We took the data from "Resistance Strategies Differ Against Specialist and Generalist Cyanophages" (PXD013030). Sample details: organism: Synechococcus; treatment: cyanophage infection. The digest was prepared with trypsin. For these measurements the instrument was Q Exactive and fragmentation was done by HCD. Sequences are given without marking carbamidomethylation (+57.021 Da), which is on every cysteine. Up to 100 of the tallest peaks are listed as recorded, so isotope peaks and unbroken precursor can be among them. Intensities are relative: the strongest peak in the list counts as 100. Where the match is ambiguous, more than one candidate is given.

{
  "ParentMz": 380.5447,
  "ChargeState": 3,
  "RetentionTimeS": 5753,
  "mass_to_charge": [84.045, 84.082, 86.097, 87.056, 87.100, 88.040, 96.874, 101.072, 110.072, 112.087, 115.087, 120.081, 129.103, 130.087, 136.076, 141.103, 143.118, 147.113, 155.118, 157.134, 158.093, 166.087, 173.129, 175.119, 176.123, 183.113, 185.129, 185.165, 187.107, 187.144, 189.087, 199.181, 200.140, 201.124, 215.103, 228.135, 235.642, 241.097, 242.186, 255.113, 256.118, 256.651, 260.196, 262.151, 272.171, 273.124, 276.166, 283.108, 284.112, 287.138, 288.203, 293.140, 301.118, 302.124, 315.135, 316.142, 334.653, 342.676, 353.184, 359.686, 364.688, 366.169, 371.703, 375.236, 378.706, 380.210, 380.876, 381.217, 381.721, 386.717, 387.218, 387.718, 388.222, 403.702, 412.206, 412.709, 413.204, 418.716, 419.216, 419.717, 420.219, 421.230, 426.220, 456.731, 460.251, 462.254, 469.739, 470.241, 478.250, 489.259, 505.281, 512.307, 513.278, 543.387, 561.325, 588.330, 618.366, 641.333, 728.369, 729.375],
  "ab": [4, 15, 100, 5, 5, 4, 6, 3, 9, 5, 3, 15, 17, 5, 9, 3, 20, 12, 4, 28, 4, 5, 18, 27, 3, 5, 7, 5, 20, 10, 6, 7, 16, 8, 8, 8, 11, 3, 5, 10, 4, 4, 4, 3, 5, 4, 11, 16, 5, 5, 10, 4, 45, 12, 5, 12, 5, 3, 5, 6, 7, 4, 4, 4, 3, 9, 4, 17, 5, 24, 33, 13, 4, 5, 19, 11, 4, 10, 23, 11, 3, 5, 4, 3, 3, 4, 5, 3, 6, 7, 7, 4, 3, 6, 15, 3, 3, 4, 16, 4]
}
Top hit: ALNLSEHLSR
Confidence: 99%
PTMs: none | Formula: C48H82N16O16 | Theoretical neutral mass: 1138.6095 Da | Error: +2.5 ppm | Bond coverage: 8 of 9 | Measured neutral mass: 1138.612 Da
Peak annotations: 84.05 = immonium E-H2O, 86.10 = immonium L/I, 87.06 = immonium N, 87.10 = immonium L/I 13C, 110.07 = immonium H, 112.09 = immonium R-NH3, 157.13 = a2, 158.09 = y1-NH3, 175.12 = y1, 176.12 = y1 13C, 185.13 = b2, 256.65 = y4++, 262.15 = y2, 364.69 = y6++, 375.24 = y3, 421.23 = y7++, 469.74 = y8-NH3++, 470.24 = y8-NH3++ 13C, 478.25 = y8++, 641.33 = y5, 728.37 = y6, 729.38 = y6 13C